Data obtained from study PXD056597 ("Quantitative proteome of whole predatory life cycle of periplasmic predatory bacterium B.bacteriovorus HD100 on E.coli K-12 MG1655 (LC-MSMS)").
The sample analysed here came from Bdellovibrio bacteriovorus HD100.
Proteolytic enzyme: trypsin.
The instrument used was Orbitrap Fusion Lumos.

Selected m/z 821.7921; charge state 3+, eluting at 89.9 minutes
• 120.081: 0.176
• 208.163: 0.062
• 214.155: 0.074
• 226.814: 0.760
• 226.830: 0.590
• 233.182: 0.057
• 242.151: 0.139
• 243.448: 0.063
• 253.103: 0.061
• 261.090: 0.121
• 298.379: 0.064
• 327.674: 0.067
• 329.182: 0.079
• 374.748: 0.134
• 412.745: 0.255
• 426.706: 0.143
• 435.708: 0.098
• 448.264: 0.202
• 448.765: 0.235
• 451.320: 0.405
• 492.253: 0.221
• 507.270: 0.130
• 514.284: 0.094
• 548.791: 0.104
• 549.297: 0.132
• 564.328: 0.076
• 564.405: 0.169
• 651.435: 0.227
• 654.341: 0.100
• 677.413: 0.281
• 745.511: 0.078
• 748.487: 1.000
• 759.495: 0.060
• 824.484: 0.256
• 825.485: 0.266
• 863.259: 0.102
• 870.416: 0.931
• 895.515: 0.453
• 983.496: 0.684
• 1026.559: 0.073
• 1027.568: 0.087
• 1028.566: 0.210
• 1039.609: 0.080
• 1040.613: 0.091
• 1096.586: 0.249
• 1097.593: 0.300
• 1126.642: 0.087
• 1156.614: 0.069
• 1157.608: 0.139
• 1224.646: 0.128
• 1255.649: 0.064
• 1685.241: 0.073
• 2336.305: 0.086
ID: (+304.21)-SDFTDLIQISGSFPSIK(+304.21) [99%]
PTMs: a TMTpro tag on the N-terminus and a TMTpro tag on K17
Formula: C100[13C]14H181N21[15N]4O34
Calculated mass: 2462.3554 Da
Precursor mass error: -0.4 ppm
Explained intensity: 48%
Bonds covered: 12 of 16
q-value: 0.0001
Assigned peaks: 120.081 imm F | 214.155 int IQ-CO | 242.151 int IQ | 329.182 int QIS | 374.748 y4(2+) | 451.320 y1 | 507.270 b2 | 564.405 y2 | 651.435 y3 | 654.341 b3 | 748.487 y4 | 870.416 b5 | 983.496 b6 | 1027.568 y16-H2O(2+) | 1039.609 y7 | 1040.613 y7 iso1 | 1096.586 b7 | 1097.593 b7 iso1 | 1126.642 y8 | 1224.646 b8